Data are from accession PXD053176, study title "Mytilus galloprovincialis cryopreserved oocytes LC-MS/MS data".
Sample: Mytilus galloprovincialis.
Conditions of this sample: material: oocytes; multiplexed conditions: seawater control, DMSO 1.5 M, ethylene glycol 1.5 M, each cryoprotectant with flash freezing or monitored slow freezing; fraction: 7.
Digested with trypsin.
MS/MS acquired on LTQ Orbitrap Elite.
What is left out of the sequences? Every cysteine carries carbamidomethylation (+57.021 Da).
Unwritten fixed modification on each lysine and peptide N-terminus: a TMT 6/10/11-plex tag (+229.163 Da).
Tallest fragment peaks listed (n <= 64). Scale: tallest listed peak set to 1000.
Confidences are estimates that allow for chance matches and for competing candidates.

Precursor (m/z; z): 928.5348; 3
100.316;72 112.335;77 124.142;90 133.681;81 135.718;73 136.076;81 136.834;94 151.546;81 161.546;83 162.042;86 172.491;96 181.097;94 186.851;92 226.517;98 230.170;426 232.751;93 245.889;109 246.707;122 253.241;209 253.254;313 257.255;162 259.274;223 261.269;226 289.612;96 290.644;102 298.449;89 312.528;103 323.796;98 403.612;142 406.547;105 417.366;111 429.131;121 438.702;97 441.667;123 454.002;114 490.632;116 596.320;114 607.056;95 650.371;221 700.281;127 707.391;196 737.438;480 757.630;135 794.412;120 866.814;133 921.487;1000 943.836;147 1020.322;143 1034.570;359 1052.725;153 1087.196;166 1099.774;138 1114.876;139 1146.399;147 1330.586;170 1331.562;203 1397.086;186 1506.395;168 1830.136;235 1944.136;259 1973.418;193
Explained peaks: 136.076 = Imm-Y, 230.170 = cleaved tag, 650.371 = b4, 707.391 = b5, 737.438 = y4, 921.487 = b7, 1034.570 = b8
Peptide: VYASGVDILLTPTTLTTAPTYK
Confidence: possible, 60%